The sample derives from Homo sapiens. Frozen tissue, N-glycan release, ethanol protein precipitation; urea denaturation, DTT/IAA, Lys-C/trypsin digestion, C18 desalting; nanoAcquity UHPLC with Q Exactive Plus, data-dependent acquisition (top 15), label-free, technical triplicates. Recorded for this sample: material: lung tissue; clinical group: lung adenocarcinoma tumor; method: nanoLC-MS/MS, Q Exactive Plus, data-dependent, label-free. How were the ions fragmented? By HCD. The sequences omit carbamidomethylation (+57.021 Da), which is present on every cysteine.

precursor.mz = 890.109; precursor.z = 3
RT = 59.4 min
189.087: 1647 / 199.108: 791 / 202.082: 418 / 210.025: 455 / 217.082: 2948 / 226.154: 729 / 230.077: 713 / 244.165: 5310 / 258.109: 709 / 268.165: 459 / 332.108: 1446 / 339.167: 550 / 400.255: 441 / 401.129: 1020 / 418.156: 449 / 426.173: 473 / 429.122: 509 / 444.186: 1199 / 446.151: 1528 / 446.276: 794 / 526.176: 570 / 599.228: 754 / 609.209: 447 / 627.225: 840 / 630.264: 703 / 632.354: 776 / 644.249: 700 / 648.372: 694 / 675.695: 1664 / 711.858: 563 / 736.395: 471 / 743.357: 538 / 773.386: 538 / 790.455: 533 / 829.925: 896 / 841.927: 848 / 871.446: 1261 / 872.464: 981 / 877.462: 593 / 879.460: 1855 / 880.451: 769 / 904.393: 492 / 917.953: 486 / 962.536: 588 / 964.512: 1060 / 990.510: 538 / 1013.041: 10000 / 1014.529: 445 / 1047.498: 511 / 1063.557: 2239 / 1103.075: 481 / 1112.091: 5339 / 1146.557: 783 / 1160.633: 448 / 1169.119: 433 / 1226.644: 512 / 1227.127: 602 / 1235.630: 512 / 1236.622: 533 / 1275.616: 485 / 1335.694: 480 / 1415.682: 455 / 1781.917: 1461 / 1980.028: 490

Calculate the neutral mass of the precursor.
2667.305 Da, calculated as (m/z − 1.00728) × 3.

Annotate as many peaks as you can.
- 244.17: y2
- 400.26: y4
- 790.46: y7
- 1275.62: y12
- 773.39: y14^2
- 829.93: y15^2
- 879.46: y16^2
- 964.51: y18^2
- 1013.04: y19^2
- 1112.09: y21^2
- 1169.12: y22^2
- 217.08: b2
- 332.11: b3
- 446.15: b4
- 644.25: b6
- 226.15: y2-H2O
- 1103.08: y21-H2O^2
- 429.12: b4-NH3
- 526.18: b5-NH3
- 627.23: b6-NH3
- 189.09: a2
- 418.16: a4
- 199.11: int PT
- 202.08: int DN-CO
- 230.08: int DN
- 268.17: int PGI

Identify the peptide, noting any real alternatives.
SEDNPTPGIVINRPN[Deamidated]GTDVYQGVPK (confidence 95%)